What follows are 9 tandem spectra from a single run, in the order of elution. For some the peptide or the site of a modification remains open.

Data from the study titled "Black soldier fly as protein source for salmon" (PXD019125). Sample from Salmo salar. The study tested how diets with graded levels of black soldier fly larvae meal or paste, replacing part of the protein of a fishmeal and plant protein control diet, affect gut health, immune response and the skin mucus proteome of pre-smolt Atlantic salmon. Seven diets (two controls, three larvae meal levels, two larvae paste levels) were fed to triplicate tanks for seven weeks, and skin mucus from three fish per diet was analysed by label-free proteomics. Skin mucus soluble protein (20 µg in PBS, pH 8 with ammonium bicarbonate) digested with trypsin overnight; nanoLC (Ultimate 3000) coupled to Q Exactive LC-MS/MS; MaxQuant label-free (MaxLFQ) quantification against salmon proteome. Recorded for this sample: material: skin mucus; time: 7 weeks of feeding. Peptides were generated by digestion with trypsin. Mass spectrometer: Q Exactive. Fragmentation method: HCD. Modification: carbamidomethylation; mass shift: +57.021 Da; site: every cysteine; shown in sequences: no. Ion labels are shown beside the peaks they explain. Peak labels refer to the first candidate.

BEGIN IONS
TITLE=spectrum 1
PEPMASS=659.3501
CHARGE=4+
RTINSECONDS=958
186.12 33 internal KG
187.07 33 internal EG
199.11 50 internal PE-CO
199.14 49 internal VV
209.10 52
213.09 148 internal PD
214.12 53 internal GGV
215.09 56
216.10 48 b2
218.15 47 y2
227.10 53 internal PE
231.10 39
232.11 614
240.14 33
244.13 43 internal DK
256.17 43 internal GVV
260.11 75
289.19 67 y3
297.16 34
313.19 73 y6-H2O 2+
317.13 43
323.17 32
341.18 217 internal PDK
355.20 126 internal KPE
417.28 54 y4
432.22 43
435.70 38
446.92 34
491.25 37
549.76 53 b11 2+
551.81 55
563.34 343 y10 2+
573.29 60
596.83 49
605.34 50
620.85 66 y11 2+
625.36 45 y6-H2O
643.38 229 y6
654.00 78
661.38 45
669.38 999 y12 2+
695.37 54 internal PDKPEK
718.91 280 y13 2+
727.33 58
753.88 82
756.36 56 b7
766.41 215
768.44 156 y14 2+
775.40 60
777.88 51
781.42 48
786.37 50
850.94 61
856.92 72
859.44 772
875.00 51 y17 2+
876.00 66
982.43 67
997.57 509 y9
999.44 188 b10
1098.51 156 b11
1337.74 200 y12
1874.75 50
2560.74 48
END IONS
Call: NTKGPEEEGGVVVPDKPEKPEKAAK selected as M+1 [99%]

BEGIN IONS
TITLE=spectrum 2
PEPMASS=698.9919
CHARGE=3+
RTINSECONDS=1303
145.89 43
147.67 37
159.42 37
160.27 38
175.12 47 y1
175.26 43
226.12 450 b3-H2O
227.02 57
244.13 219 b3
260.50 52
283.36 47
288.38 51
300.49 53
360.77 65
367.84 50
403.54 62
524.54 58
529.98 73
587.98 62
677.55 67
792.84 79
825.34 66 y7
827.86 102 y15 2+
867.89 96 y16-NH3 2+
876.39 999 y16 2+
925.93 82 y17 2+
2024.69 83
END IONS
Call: GSVVPAGETISRDGATCTCR selected as M+1 [90%]

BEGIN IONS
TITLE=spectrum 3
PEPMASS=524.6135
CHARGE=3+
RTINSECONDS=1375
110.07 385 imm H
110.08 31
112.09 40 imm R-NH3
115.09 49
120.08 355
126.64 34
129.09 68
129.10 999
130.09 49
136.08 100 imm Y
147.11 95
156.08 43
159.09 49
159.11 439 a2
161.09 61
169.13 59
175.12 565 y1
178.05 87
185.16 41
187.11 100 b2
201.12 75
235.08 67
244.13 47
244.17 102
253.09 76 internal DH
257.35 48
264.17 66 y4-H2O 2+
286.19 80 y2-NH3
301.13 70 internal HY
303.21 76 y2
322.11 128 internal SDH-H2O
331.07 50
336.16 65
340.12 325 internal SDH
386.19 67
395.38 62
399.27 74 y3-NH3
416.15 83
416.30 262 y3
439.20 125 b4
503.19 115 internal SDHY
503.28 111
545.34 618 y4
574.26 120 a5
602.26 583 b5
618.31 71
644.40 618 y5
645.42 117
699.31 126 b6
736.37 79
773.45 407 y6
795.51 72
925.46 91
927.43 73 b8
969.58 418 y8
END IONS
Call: VSDHYPVEVELKR selected as M+1 [99%]

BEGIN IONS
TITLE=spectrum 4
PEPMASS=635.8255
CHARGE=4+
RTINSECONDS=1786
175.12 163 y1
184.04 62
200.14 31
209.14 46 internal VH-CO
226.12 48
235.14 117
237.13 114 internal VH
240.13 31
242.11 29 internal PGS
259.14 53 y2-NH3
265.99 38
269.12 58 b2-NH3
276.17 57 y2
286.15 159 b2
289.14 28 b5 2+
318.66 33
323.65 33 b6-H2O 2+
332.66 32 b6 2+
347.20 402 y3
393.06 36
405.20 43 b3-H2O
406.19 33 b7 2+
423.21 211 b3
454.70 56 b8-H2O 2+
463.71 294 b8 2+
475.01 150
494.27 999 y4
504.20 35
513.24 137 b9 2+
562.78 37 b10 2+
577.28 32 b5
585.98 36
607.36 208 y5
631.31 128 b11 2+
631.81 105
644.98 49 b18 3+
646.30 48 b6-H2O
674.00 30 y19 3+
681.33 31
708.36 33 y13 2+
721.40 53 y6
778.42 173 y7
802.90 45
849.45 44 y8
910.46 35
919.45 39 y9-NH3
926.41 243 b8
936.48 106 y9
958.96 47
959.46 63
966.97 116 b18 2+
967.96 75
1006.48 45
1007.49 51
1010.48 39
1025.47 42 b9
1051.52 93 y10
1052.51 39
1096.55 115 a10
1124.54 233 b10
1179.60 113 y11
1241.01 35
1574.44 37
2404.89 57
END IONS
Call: ERHPGSFDVVHVKDSAGNIFATR selected as M+1 [99%]

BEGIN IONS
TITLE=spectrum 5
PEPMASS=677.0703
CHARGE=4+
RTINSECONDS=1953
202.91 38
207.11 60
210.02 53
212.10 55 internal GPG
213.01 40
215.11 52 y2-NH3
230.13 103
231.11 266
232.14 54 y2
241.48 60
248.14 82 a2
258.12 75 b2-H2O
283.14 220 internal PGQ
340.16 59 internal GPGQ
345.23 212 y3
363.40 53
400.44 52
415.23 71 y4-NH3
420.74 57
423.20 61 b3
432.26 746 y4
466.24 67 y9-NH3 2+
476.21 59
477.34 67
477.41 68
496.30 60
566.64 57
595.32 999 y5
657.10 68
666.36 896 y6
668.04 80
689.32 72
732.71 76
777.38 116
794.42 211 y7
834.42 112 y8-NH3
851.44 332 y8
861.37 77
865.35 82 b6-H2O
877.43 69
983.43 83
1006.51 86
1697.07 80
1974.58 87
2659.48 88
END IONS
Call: QFFCNWKDKDQTTGPGQAYSLGR selected as M+1 [90%]

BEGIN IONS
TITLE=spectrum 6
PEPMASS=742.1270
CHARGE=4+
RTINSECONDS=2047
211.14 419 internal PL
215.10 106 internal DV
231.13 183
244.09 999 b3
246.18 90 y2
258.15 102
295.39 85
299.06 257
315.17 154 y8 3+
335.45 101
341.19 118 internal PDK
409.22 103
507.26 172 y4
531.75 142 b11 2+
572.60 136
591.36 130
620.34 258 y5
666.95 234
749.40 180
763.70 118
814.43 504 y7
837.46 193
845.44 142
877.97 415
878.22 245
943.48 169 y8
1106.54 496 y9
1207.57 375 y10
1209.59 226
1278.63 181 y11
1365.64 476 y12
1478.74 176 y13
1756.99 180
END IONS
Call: GADVNAPDKHGITPLLSATYEGHLTCVK selected as M+1 [90%]

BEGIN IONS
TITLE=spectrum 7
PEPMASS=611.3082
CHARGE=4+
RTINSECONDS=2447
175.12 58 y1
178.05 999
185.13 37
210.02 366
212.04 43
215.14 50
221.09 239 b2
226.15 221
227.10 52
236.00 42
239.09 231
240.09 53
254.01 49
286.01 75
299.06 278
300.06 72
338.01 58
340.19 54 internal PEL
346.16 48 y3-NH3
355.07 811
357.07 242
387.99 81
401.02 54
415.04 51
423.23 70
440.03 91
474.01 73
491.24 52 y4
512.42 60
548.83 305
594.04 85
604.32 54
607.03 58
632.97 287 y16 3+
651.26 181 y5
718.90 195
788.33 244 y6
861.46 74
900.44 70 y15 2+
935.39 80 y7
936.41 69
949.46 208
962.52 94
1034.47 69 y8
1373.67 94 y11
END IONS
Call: YGVPKPPLDTPELVFHCQMGR selected as M+1 [99%]

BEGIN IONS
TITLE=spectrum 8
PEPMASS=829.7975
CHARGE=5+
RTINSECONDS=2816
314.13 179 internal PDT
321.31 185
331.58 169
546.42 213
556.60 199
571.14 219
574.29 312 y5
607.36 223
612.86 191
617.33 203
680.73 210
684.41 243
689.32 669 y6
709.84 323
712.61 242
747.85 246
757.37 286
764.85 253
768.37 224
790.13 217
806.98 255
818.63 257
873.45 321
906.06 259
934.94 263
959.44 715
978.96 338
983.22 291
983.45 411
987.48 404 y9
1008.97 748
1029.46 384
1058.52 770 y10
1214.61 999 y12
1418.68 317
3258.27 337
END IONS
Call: ITGHQNRVGPDTERVYDDDFFESLHGVANALDNVDAR selected as M+2 [55%]

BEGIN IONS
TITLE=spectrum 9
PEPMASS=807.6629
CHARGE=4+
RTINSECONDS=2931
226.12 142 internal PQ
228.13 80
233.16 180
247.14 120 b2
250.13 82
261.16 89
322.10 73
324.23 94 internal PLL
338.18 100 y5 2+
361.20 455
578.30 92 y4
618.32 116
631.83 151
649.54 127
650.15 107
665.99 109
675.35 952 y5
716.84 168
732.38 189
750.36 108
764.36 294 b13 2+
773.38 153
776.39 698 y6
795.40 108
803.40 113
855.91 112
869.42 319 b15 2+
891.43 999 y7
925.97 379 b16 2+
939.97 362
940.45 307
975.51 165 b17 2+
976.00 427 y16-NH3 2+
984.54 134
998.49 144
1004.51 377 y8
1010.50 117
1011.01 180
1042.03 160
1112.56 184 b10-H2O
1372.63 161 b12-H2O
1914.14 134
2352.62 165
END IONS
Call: VFNDPIHGHIEMHPLLVCIIDTPQFQR selected as M+1 [90%]